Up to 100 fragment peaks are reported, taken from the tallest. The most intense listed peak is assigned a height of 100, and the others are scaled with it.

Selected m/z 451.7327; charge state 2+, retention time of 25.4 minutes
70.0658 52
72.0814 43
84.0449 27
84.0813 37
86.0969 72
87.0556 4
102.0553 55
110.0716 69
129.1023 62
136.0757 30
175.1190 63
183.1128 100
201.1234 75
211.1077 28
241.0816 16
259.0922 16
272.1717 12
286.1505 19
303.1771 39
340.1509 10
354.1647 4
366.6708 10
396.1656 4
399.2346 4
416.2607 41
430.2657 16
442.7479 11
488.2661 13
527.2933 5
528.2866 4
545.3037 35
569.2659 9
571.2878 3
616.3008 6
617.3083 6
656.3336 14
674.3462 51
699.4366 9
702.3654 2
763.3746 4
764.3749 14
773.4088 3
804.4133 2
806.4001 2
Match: EVEELQR
Match confidence: confident, 99%
Error: +0.4 ppm | Explained intensity: 56% | Cleavages seen: 6 of 6 | Protein: Regulator of microtubule dynamics protein 3 (Rmdn3, Q3UJU9) | Protein positions: 107-113 | Taxon: Mus musculus | Observed mass: 901.451 Da
Matched peaks: 72.0814 immonium V, 84.0449 immonium E-H2O, 86.0969 immonium L/I, 102.0553 a1, 175.1190 y1, 201.1234 a2, 211.1077 b2-H2O, 241.0816 internal-EE-H2O, 259.0922 internal-EE, 286.1505 y2-NH3, 303.1771 y2, 340.1509 b3-H2O, 399.2346 y3-NH3, 416.2607 y3, 527.2933 y4-H2O, 545.3037 y4, 656.3336 y5-H2O, 674.3462 y5, 773.4088 y6

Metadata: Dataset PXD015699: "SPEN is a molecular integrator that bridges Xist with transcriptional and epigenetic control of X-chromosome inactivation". The sample comes from Mus musculus. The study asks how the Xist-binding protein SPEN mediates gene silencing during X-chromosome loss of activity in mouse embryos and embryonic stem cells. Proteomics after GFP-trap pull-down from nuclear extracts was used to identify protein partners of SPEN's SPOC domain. Proteolytic enzyme: trypsin. Spectra from Q Exactive HF-X, fragmentation method HCD.